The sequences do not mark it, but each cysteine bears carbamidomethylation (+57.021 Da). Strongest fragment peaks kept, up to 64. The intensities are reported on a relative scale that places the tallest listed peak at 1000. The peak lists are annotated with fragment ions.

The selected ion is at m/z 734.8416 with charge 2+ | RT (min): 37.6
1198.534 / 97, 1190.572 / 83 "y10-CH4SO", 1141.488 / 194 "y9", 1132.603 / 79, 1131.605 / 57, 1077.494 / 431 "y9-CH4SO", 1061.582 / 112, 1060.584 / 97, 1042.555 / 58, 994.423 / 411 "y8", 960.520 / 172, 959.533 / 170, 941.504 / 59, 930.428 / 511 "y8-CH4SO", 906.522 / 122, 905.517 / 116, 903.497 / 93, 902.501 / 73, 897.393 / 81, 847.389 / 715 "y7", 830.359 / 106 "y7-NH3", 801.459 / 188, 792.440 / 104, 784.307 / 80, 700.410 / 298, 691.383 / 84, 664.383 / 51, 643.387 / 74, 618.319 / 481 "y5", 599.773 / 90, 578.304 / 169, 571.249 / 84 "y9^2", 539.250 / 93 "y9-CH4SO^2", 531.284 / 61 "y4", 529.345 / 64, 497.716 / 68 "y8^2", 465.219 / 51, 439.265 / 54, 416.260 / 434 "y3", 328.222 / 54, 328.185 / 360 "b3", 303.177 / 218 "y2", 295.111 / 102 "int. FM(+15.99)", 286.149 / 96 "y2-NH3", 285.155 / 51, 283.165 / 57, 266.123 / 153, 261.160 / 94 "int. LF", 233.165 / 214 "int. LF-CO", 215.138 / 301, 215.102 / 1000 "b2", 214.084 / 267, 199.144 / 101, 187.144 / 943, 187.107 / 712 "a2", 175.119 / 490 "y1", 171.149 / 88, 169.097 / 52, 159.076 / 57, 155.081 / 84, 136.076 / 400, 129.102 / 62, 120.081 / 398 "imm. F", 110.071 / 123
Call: DVLFM(+15.99)NDSDLQR
Confidence: very strong, 99%
Modified residues: oxidation on M5
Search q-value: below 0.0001
Order taken from the database: D1-V2, N6-D7

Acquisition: The peptides come from proteins digested with trypsin. Setup: Q Exactive, HCD.